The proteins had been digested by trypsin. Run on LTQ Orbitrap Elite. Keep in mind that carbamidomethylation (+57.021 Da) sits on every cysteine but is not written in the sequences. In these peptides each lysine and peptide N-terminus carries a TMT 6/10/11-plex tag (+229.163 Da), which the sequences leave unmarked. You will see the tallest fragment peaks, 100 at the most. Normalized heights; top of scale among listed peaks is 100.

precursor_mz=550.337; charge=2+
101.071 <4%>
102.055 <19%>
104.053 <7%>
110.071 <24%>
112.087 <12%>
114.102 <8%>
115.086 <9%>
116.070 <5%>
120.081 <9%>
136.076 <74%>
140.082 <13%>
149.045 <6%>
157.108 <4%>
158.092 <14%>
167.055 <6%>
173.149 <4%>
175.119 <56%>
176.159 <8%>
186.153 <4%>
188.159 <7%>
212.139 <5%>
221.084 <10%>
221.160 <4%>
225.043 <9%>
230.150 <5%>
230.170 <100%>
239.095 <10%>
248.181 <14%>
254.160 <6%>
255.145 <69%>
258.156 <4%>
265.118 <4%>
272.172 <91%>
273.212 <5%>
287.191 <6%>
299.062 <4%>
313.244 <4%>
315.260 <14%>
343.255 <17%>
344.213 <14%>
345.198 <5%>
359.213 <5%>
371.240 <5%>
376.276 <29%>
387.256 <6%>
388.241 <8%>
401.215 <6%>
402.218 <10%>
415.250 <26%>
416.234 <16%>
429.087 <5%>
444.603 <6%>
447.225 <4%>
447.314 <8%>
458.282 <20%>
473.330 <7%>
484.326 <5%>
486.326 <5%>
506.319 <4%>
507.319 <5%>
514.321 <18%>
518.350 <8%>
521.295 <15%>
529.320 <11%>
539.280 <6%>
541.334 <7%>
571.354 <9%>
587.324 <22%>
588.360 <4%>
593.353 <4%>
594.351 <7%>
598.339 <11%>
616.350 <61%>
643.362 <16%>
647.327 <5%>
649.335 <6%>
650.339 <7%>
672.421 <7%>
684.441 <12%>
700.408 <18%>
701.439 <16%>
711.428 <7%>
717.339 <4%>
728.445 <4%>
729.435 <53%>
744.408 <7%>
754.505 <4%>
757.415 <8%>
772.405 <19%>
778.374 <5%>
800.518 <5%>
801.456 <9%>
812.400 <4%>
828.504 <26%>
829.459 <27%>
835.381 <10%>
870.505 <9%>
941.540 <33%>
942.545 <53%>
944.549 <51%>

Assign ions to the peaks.
mz,ion
175.119,y1 +R
272.172,y2 +P
371.240,y3 +V
484.326,y4 +I
571.354,y5 +S
684.441,y6 +L
287.191,b1 +G
416.234,b2 +E
529.320,b3 +L
616.350,b4 +S
729.435,b5 +I
828.504,b6 +V
157.108,y1-H2O
158.092,y1-NH3
254.160,y2-H2O
255.145,y2-NH3
598.339,b4-H2O
711.428,b5-H2O
388.241,a2
588.360,a4
701.439,a5
541.334,prec-H2O++
102.055,immonium E
112.087,immonium R-NH3
230.170,intact tag

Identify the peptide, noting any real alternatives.
- GELSIVPR (secure, 99%)

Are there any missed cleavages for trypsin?
No.

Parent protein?
Lysine--tRNA ligase (Kars1, Q5XIM7), residues 223 to 230; the same sequence is also encoded elsewhere (other genes: 1).

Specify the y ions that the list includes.
y1, y2, y3, y4, y5 and y6.